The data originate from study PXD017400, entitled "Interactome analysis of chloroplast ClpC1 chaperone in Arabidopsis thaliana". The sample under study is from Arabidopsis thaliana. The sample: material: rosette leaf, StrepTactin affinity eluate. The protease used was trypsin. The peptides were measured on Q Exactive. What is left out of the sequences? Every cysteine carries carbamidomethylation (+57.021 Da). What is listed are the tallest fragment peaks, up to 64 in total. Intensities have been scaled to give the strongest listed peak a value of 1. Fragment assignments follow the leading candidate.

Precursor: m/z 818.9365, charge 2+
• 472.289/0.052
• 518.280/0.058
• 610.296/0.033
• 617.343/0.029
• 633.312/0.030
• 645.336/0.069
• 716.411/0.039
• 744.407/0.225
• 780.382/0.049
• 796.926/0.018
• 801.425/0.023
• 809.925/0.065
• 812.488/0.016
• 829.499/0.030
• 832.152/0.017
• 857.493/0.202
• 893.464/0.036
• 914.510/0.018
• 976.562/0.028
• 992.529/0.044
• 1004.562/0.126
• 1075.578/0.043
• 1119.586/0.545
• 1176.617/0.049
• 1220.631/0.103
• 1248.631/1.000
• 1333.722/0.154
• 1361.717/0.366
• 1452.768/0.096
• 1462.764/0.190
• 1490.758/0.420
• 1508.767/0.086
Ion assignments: 518.280 = y4 | 633.312 = y5 +D | 780.382 = y6 +F | 893.464 = y7 +L | 992.529 = y8 +V | 645.336 = b5 | 744.407 = b6 +V | 857.493 = b7 +L | 1004.562 = b8 +F | 1119.586 = b9 +D | 1248.631 = b10 +E | 1361.717 = b11 +I | 1490.758 = b12 +E | 1462.764 = y12-H2O | 617.343 = a5 | 716.411 = a6 | 829.499 = a7 | 976.562 = a8 | 1220.631 = a10 | 1333.722 = a11 | 809.925 = precursor-H2O++
Suggested sequence: RPYT[+27.9949]VVLFDEIEK 50%; or [+27.9949]-RPYTVVLFDEIEK 35%
The site of the modification is ambiguous.